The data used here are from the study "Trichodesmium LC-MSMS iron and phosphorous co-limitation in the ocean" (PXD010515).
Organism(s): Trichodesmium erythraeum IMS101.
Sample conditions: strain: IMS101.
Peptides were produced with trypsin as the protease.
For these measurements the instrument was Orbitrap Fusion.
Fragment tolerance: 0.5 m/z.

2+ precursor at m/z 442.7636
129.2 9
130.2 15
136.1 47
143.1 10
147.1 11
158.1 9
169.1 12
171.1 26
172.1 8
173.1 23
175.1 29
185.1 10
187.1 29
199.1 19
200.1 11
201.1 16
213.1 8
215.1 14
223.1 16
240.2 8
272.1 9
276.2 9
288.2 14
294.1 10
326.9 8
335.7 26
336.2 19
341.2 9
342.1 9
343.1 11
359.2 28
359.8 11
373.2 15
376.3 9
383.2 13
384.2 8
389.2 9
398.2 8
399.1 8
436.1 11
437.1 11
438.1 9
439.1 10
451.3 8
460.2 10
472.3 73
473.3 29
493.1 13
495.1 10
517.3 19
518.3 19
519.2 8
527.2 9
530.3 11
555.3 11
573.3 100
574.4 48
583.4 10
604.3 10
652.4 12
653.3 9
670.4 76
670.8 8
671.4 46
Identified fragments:
- 175.1: y1
- 288.2: y2
- 359.2: y3
- 472.3: y4
- 573.3: y5
- 670.4: y6
- 335.7: y6 2+
- 215.1: b2
- 158.1: y1-NH3
- 341.2: y3-H2O
- 555.3: y5-H2O
- 652.4: y6-H2O
- 326.9: y6-H2O 2+
- 294.1: b3-H2O
- 187.1: a2
- 473.3: y4 iso1
- 574.4: y5 iso1
Sequence: VDPTLAIR
Reliability: 99%
Alternatives: n/a
PTMs: none; Elemental formula: C39H69N11O12; Bonds covered: 6 of 7; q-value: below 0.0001; Source protein: Transcriptional regulator, LysR family (Tery_4333, Q10WP9); Protein positions: 252-259; Observed mass: 883.513 Da; Order not shown by the fragments: V1-D2